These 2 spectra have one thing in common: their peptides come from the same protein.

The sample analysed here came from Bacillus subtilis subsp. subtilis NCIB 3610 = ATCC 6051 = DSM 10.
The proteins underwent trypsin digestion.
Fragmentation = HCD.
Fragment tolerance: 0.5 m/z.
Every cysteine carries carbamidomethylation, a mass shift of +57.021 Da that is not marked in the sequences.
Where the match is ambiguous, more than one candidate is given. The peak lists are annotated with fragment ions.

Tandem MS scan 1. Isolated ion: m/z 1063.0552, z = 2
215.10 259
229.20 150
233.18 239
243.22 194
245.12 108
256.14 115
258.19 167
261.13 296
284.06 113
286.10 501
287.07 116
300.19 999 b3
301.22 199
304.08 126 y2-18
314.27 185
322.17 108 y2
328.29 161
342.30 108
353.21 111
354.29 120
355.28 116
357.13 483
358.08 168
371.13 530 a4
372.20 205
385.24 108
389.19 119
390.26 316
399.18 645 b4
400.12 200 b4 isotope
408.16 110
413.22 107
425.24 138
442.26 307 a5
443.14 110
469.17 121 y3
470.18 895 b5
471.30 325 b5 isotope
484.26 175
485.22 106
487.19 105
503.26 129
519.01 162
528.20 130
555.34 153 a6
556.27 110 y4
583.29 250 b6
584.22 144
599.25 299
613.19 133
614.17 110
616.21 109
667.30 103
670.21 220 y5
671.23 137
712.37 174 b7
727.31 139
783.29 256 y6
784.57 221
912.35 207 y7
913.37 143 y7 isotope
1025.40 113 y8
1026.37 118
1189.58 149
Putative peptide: AIDVALEQPYLEINSFFR
Match probability: 0.99

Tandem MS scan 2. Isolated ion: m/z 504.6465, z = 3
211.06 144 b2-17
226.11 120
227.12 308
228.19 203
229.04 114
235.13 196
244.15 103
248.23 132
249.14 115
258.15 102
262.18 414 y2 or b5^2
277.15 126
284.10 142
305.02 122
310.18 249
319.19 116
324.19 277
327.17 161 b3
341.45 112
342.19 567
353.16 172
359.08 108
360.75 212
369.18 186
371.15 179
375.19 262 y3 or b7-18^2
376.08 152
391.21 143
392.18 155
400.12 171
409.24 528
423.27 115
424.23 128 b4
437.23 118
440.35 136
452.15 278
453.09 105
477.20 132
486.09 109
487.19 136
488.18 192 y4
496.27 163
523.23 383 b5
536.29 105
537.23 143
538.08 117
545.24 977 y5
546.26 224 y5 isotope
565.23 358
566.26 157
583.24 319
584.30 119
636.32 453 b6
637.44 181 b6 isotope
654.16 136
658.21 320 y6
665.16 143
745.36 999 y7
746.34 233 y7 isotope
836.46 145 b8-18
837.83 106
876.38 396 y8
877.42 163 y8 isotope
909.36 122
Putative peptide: VKVPVLMSIGLIDK
Match probability: 0.99

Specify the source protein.
Cephalosporin-C deacetylase (cah, P94388).

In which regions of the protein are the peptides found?
AIDVALEQPYLEINSFFR (213-230), VKVPVLMSIGLIDK (257-270).

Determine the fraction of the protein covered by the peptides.
covered=32; length=318 residues; coverage=10%